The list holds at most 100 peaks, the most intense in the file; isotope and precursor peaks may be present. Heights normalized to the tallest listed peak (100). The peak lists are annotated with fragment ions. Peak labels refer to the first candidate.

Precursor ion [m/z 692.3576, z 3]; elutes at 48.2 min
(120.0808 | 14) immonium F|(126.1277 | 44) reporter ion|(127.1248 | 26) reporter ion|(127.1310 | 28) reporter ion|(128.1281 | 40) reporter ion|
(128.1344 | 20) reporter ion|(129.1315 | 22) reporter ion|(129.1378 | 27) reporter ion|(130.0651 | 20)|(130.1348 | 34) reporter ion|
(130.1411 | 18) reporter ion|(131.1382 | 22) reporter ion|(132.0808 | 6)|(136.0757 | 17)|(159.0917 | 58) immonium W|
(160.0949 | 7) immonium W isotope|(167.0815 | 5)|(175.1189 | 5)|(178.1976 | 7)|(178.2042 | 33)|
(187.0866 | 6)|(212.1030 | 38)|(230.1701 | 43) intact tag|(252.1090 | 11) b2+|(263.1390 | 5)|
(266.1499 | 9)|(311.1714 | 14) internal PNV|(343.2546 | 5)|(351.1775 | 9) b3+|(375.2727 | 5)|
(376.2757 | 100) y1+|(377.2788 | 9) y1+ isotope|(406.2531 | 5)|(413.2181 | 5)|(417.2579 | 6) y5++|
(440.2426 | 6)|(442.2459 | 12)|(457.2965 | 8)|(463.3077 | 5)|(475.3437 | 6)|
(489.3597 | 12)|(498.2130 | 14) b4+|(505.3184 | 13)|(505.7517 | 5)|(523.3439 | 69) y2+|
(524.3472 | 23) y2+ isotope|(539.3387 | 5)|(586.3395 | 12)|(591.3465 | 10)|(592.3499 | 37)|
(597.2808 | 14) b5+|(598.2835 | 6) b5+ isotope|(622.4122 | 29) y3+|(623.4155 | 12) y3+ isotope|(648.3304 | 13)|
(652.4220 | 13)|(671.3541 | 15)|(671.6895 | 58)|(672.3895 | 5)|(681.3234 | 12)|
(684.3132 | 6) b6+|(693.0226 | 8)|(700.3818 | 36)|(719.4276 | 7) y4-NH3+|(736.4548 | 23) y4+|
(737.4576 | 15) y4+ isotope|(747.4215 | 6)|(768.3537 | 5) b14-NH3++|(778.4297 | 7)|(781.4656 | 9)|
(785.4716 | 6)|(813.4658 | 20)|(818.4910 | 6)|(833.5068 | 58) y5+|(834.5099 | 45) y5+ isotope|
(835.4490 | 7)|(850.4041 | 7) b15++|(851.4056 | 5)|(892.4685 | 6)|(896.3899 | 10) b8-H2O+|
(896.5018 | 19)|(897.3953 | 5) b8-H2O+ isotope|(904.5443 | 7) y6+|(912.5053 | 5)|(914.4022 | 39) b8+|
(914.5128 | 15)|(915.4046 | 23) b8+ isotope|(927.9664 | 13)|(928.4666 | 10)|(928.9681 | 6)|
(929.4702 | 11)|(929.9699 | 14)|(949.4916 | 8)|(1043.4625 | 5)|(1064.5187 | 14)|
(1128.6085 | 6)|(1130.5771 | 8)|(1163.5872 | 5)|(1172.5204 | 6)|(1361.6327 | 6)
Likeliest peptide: HNVM[+15.9949]VSTEWAAPNVFK[+229.1629] - confident, 99%
Mods: oxidation on M4 and a TMT 6/10/11-plex tag on K16; Formula: C91[13C]4H144N23[15N]O26S; Error: +0.0 ppm; Bonds covered: 12 of 15; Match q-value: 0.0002; Residues the ladder does not order: H1-N2, T7-E8, W9-A10

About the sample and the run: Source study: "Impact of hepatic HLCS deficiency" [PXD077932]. The sample was taken from Mus musculus. Experimental condition: run type: fraction series; material: liver; genotype: Hlcs floxed; time: 24 h fasted; tmt mix: eGFP-injected control and iCre-injected Hlcs liver knockout; fraction: 2. The enzyme used for digestion was trypsin. MS/MS on Orbitrap Fusion Lumos, fragmentation by HCD.